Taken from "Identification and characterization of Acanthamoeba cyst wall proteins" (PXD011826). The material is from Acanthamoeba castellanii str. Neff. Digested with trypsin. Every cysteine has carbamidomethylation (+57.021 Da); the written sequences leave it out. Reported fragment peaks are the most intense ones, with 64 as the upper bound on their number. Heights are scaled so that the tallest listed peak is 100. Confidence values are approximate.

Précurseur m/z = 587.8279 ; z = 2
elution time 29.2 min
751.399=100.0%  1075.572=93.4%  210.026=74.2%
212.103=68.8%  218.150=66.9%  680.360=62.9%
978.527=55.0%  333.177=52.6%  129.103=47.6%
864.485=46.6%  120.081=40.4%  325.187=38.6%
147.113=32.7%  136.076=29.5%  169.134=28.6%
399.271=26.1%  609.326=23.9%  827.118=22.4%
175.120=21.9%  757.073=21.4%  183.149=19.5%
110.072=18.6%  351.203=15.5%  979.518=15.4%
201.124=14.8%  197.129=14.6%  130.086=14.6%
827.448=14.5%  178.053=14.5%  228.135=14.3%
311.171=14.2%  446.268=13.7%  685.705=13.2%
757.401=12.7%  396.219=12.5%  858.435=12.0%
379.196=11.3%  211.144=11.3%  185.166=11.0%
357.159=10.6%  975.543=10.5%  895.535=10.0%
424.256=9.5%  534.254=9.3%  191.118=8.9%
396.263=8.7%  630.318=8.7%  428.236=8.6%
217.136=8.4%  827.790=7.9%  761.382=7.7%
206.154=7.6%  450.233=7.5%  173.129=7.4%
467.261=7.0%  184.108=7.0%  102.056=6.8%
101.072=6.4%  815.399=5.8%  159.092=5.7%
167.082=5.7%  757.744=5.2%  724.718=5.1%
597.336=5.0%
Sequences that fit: {"VPNLAAYLN[+0.9840]AK": 0.99}
PTMs: deamidation on N9; Chemical formula: C54H87N13O16; Theoretical neutral mass: 1173.6394 Da; Intensity explained: 60%; Cleavages seen: 9 of 10; Order not fixed by the main ion series: Y7-L8
Identified fragments: 751.399: y7, 1075.572: y10, 212.103: PN internal, 218.150: y2, 680.360: y6, 978.527: y9, 333.177: y3, 129.103: y1-18, 864.485: y8, 325.187: PNL internal, 147.113: y1, 136.076: immonium Y, 169.134: a2, 609.326: y5, 201.124: y2-17, 197.129: b2, 130.086: y1-17, 228.135: NL internal, 311.171: b3, 424.256: b4, 396.263: a4, 467.261: PNLAA internal, 184.108: PN-28 internal